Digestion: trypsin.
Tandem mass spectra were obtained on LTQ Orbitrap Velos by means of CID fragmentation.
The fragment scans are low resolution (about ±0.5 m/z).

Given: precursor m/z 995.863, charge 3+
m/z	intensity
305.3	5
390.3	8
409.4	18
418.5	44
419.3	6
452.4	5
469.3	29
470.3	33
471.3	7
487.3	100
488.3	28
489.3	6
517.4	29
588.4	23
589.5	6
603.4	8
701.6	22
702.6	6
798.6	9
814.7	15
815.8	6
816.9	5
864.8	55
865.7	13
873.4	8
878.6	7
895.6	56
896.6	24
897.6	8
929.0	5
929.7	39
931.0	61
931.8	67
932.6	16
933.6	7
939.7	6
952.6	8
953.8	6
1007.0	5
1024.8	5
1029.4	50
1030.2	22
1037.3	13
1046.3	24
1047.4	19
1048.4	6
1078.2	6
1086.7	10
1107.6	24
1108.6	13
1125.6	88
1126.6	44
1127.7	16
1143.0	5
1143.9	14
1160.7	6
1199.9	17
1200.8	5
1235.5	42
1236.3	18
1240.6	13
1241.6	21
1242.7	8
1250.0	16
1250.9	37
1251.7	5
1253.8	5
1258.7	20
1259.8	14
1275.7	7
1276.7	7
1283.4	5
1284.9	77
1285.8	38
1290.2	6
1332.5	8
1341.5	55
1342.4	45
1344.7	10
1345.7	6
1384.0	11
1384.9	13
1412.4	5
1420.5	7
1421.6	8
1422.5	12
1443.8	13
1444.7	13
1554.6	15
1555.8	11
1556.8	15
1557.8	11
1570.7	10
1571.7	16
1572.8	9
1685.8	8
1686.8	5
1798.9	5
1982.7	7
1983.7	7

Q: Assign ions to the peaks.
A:
  390.3 a1
  418.5 b1
  419.3 b1 iso1
  469.3 y4-H2O
  470.3 y4-NH3
  471.3 y4-NH3 iso1
  487.3 y4
  488.3 y4 iso1
  517.4 b2
  588.4 b3
  589.5 b3 iso1
  701.6 b4
  702.6 b4 iso1
  798.6 y7
  814.7 b5
  815.8 b5 iso1
  864.8 y14++
  895.6 y8
  896.6 y8 iso1
  929.7 b6
  931.0 b13++
  1029.4 y17++
  1037.3 b15-H2O++
  1046.3 b15++
  1086.7 y18++
  1107.6 y10-H2O
  1125.6 y10
  1126.6 y10 iso1
  1199.9 y20++
  1235.5 y21++
  1240.6 y11
  1258.7 b9
  1259.8 b9 iso1
  1275.7 y22-H2O++
  1284.9 y22++
  1571.7 y13
  1572.8 y13 iso1

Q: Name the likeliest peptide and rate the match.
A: {"(+304.21)-LVALLDTLDRW(+31.99)IDETPPVDQPSR": "good, 90%"}

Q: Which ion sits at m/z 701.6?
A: It is b4 at m/z 701.6: the first 4 residues (LVAL), charge 1+.

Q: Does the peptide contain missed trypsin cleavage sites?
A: Yes: after R10 (1 in all).

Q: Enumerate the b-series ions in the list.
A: b1, b2, b3, b4, b5, b6, b9, b13 and b15.